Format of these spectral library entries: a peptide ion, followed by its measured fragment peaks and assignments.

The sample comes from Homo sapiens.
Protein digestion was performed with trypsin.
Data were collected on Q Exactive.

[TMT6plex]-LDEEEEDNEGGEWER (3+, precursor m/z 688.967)
110.07 (I=41)
112.09 (I=78) R-NH3 immonium
115.05 (I=47)
116.07 (I=60)
120.08 (I=46)
158.09 (I=117) y1-NH3
159.08 (I=46)
159.09 (I=372) W immonium
168.10 (I=71)
172.06 (I=49)
175.11 (I=43)
175.12 (I=795) y1
178.05 (I=39)
179.04 (I=62)
181.06 (I=43)
183.15 (I=351)
185.06 (I=182)
186.11 (I=979)
187.07 (I=51)
199.07 (I=88)
201.12 (I=63)
209.09 (I=40)
211.01 (I=52)
211.14 (I=145)
214.11 (I=707)
214.12 (I=50)
217.08 (I=164)
226.08 (I=58) int. EGG-H2O
227.07 (I=99)
230.17 (I=209) intact tag
238.08 (I=36)
241.08 (I=111)
243.13 (I=56)
244.09 (I=92) int. EGG
245.08 (I=364)
256.09 (I=49)
256.15 (I=36)
259.09 (I=39)
269.12 (I=44)
273.12 (I=43)
287.14 (I=41) y2-NH3
288.20 (I=47)
290.15 (I=197)
304.16 (I=97) y2
310.10 (I=42)
311.12 (I=52)
315.26 (I=42) a1
316.13 (I=62)
329.13 (I=317)
340.19 (I=109)
343.25 (I=118) b1
344.17 (I=60)
345.20 (I=47)
371.18 (I=39)
376.28 (I=82)
389.13 (I=36)
411.17 (I=40)
419.19 (I=46)
451.71 (I=59)
456.19 (I=43)
458.18 (I=60)
458.28 (I=406) b2
473.21 (I=59) y3-NH3
474.28 (I=158)
477.32 (I=43)
490.24 (I=159) y3
505.32 (I=48)
506.22 (I=43)
546.21 (I=53)
559.33 (I=159) a3
563.24 (I=619)
563.28 (I=38)
587.32 (I=323) b3
589.31 (I=47)
589.35 (I=34)
619.28 (I=35) y4
620.35 (I=40)
674.27 (I=112)
676.30 (I=113) y5
692.28 (I=494)
716.36 (I=423) b4
733.32 (I=349) y6
805.37 (I=280)
805.43 (I=36)
817.41 (I=99) a5
845.41 (I=204) b5
849.41 (I=38)
862.37 (I=74) y7
884.41 (I=48)
902.42 (I=1000)
974.45 (I=49) b6
976.42 (I=40) y8
1013.45 (I=51)
1031.46 (I=106)
1089.47 (I=84) b7
1128.48 (I=38)
1146.49 (I=150)
1277.37 (I=35)
1606.13 (I=37)
2087.96 (I=37)
Reliability: 99%

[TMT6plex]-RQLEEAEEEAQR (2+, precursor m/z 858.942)
112.05 (I=113)
112.09 (I=196) R-NH3 immonium
116.07 (I=220)
122.53 (I=86)
139.05 (I=76)
144.07 (I=74)
148.19 (I=68)
152.06 (I=133)
155.08 (I=75)
158.09 (I=205) y1-NH3
175.12 (I=1000) y1
175.73 (I=88)
176.16 (I=88)
178.05 (I=399)
179.04 (I=242)
180.65 (I=65)
180.66 (I=67)
183.08 (I=79) int. EA-H2O
183.63 (I=79)
200.10 (I=172) int. AQ
201.09 (I=129) int. EA
205.11 (I=75)
210.03 (I=178)
211.01 (I=195)
230.17 (I=405) intact tag
231.10 (I=94) int. EE-CO
241.08 (I=279) int. EE-H2O
247.95 (I=66)
255.71 (I=71)
259.09 (I=137) int. EE
262.06 (I=79)
269.12 (I=140)
274.18 (I=78)
281.17 (I=74)
286.15 (I=128) y2-NH3
312.12 (I=117) int. EEA-H2O
330.13 (I=88) int. EEA
339.18 (I=98)
340.16 (I=93)
344.25 (I=439)
369.24 (I=188)
370.12 (I=146)
374.22 (I=353) y3
376.28 (I=98)
378.73 (I=121)
386.27 (I=198) b1
402.53 (I=95)
407.87 (I=75)
429.26 (I=98)
443.25 (I=154)
478.77 (I=99) b6++
490.32 (I=93)
503.26 (I=185) y4
519.90 (I=85)
522.26 (I=87)
524.65 (I=91)
543.29 (I=191) b7++
607.81 (I=361) b8++
610.39 (I=125) b3-NH3
619.36 (I=98)
632.30 (I=283) y5
658.33 (I=95)
672.33 (I=362) b9++
707.85 (I=172) b10++
739.43 (I=152) b4-NH3
756.45 (I=158) b4
771.88 (I=124) b11++
780.88 (I=83)
828.92 (I=113)
832.38 (I=279) y7
837.93 (I=117)
850.42 (I=709) p-NH3++
868.47 (I=230) b5-NH3
885.50 (I=131) b5
939.51 (I=152) b6-NH3
961.43 (I=171) y8
1057.59 (I=149) a7
1068.55 (I=156) b7-NH3
1085.58 (I=221) b7
1090.46 (I=137) y9
1186.62 (I=105)
1214.62 (I=192) b8
1315.66 (I=113)
1331.60 (I=147) y11
1343.66 (I=215) b9
1386.70 (I=105)
1499.71 (I=101)
1541.72 (I=119)
1542.74 (I=214)
Reliability: 99%